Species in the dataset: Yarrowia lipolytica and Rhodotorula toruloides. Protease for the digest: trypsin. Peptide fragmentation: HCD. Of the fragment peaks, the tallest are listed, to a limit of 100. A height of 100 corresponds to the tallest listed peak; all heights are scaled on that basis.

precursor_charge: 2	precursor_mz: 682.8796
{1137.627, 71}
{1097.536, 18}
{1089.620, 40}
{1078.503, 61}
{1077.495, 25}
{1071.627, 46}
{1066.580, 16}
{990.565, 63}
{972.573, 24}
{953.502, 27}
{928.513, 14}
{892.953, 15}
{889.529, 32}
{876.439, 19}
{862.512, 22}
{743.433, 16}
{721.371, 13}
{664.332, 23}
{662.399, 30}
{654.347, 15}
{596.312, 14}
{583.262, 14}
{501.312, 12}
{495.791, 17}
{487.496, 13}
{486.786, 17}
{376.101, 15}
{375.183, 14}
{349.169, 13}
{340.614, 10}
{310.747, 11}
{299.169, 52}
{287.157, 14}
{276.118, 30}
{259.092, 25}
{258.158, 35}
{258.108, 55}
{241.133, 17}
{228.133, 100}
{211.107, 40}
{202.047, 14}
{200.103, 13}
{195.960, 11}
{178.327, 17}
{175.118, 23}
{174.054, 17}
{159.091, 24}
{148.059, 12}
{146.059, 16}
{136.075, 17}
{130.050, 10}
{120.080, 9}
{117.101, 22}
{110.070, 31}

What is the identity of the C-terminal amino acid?
It is glutamate (E).

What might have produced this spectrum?
VQALLQHVTVQE
Confidence: 99%

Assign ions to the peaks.
110.07 -> H immonium, 130.05 -> y1-18, 148.06 -> y1, 200.10 -> internal QA, 211.11 -> b2-17, 228.13 -> b2, 258.11 -> y2-18, 259.09 -> y2-17, 276.12 -> y2, 299.17 -> b3, 375.18 -> y3, 486.79 -> b9-18^2, 495.79 -> b9^2, 889.53 -> b8, 953.50 -> y8, 972.57 -> b9-18, 990.57 -> b9, 1066.58 -> y9, 1071.63 -> b10-18, 1089.62 -> b10, 1137.63 -> y10

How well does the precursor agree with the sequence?
Using the theoretical m/z of 682.8803, one obtains an error of -1.0 ppm.

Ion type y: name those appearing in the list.
y1, y2, y3, y8, y9 and y10.

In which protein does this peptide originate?
RHTO0S08e02762g1_1 (RHTO0S_08e02762g, A0A061B272, Rhodotorula toruloides), residues 492 to 503 (other genes whose proteins hold it: 1).

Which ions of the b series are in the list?
b2, b3, b8, b9 and b10.